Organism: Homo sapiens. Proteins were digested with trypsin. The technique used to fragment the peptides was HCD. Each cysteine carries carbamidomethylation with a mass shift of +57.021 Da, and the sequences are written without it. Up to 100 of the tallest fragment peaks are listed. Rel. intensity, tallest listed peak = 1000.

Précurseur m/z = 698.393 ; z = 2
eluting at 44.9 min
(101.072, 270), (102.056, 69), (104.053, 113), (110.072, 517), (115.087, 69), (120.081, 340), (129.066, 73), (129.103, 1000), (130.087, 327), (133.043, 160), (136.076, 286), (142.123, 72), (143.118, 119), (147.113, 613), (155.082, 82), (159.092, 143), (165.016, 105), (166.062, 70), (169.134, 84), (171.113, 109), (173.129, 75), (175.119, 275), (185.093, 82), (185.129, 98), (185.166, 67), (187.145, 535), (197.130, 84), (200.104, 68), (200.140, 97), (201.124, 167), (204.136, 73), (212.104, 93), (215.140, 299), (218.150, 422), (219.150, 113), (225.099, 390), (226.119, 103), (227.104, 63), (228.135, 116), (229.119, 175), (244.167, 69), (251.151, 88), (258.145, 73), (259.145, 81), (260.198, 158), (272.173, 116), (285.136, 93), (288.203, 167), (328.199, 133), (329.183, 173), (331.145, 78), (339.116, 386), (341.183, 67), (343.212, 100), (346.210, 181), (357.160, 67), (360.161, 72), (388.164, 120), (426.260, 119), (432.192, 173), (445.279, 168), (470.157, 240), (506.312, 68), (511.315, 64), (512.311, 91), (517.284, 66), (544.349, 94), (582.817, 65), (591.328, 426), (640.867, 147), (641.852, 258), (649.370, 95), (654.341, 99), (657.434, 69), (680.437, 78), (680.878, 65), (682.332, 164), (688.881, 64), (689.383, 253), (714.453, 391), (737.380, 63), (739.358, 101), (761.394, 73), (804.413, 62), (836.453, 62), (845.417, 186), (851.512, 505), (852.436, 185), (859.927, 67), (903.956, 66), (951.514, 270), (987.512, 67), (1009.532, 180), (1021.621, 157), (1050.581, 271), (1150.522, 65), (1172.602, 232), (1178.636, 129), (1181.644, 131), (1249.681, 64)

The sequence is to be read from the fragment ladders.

The precursor m/z of 698.393 at charge 2+ translates to a neutral mass of 1394.771 Da.

The y series goes from the C-terminus, and its starting value is water plus a proton (19.018):
y1 147.113: +128.095 = K
y2 218.150: +71.037 = A
y3 346.210: +128.060 = Q
y4 445.279: +99.069 = V
y5 544.349: +99.070 = V
y6 657.434: +113.085 = L/I
y7 714.453: +57.019 = G
y8 851.512: +137.059 = H
y10 1021.621: +170.109 = possibly A + V, or G + L/I
y11 1181.644: +160.023 = C(+57.02)
From the final y ion to the whole peptide (MH+): 214.13 = possibly L/I + T

b ions in order from the N-terminus, measured from a proton (1.007):
b2 215.140: +214.133 = possibly L/I + T
b4 432.192: +217.052 = possibly C(+57.02) + G
b6 682.332: +250.140 = possibly H + L/I
b7 739.358: +57.026 = G
b8 852.436: +113.078 = L/I
b9 951.514: +99.078 = V
b10 1050.581: +99.067 = V
b11 1178.636: +128.055 = Q
b12 1249.681: +71.045 = A
The gap from the last b ion to the whole peptide (MH+, less water) is 128.09, which corresponds to K

Joining the ladders at b 432.192 and y 1021.621: 57.03 = G
Joining the ladders at b 432.192 and y 851.512: 113.08 = L/I

Combined: <gap 214.133>CGLHGLVVQAK. These steps give only the mass of each gap. I and L are not distinguished.

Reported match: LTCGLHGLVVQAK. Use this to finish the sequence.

214.133: LT, 214.132 by calculation
Whole peptide: calculated 1394.770 Da, measured 1394.771.

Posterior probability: 99%
Ion assignments: imm Q at 101.072 | imm H at 110.072 | y1-H2O at 129.103 | y1-NH3 at 130.087 | imm C(cam) at 133.043 | internal GL-CO at 143.118 | y1 at 147.113 | internal GL at 171.113 | a2 at 187.145 | b2-H2O at 197.130 | internal QA at 200.104 | y2-H2O at 200.140 | y2-NH3 at 201.124 | b2 at 215.140 | y2 at 218.150 | internal VQ at 228.135 | internal LH at 251.151 | y3-H2O at 328.199 | y3-NH3 at 329.183 | internal CGL at 331.145 | y3 at 346.210 | b3-H2O at 357.160 | y8++ at 426.260 | b4 at 432.192 | y4 at 445.279 | y10++ at 511.315 | y5 at 544.349 | y11-NH3++ at 582.817 | y11++ at 591.328 | y12++ at 641.852 | a6 at 654.341 | y6 at 657.434 | b6 at 682.332 | parent-H2O++ at 689.383 | y7 at 714.453 | b7 at 739.358 | y8 at 851.512 | b8 at 852.436 | b9 at 951.514 | y10 at 1021.621 | b10 at 1050.581 | b11 at 1178.636 | y11 at 1181.644 | b12 at 1249.681